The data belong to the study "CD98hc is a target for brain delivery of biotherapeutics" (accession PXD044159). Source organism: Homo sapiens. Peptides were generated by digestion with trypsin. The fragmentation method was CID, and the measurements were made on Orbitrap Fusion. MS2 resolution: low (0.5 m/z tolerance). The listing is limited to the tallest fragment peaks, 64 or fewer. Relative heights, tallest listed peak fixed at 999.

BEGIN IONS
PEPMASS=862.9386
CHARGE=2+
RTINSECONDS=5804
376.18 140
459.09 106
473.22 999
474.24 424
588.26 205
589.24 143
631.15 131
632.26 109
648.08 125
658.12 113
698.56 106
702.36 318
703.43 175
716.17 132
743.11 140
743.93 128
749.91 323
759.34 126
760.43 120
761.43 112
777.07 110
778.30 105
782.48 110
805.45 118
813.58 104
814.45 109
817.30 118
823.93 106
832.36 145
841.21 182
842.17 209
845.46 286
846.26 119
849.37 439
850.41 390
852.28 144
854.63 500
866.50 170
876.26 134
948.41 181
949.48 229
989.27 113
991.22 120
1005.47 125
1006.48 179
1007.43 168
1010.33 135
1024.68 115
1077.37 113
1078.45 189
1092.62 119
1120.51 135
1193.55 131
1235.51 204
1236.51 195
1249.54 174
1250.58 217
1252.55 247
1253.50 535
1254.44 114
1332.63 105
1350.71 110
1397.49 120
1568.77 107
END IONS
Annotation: y_1 +K[TMT6plex] (376.18); y_2 +P (473.22); y_3 +D (588.26); y_4 +N (702.36); y_5 +F (849.37); y_6 +V (948.41); y_7 +E (1077.37); y_9 +GD (1249.54); b_6 (648.08); b_8 +EV (876.26); b_11 +FND (1252.55); y_5-NH3 (832.36); b_4-NH3 (459.09); b_6-NH3 (631.15); b_7-H2O (759.34); b_9-H2O (1005.47); b_10-NH3 (1120.51); b_11-NH3 (1235.51); y_2 iso1 (474.24); y_4 iso1 (703.43); b_11-NH3 iso1 (1236.51)
Possible sequences:
1. LNTFGDEVFNDPK[TMT6plex] (very strong, 99%)
Molecular formula: C75[13C]4H118N17[15N]O25
Calculated mass: 1723.8620 Da
Error: +0.4 ppm
Protein: Laminin subunit gamma-1 (LAMC1, P11047)
Location: 256-268
Taxon: Homo sapiens
Neutral mass: 1723.863 Da